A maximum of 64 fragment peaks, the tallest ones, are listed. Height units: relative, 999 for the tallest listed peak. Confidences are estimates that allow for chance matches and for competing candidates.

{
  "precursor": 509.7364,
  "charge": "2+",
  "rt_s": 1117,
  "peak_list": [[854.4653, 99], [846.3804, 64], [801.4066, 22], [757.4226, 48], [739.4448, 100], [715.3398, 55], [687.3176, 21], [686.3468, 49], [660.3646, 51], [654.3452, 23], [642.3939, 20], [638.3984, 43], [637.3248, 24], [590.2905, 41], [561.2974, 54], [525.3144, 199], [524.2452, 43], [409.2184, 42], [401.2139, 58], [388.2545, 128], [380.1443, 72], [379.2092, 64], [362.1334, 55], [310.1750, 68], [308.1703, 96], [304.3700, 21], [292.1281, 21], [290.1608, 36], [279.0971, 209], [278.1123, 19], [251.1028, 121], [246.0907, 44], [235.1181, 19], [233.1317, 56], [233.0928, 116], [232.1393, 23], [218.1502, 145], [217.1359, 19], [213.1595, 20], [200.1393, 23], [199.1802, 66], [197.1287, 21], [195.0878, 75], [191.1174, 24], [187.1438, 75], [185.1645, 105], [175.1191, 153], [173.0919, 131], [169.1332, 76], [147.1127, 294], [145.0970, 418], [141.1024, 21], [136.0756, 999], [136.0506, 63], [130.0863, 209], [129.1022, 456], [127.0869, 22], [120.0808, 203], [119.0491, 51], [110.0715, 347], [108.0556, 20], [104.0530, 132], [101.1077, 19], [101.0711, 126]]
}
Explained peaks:
147.1127 y1
310.1750 y2
715.3398 y5
846.3804 y6
173.0919 b2
129.1022 y1-H2O
130.0863 y1-NH3
145.0970 a2
101.0711 Imm-Q
101.1077 Imm-K
104.0530 Imm-M
136.0756 Imm-Y
Proposed sequence: TAMNYQYK
Certainty: high, 95%
Modifications: none; Calculated mass: 1017.4590 Da; Precursor mass error: -0.7 ppm; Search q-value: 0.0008; Residues whose order the peaks leave open: T1-A2, N4-Q6

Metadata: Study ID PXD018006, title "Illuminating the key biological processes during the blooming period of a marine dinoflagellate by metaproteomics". organism=Prorocentrum donghaiense. Recorded for this sample: material: cells (field phytoplankton); setting: coastal sea, dinoflagellate bloom area; extract: tryptic peptides, high-pH reversed-phase fraction. Protease used: trypsin. Fragmentation was carried out by HCD, with Q Exactive HF as the instrument.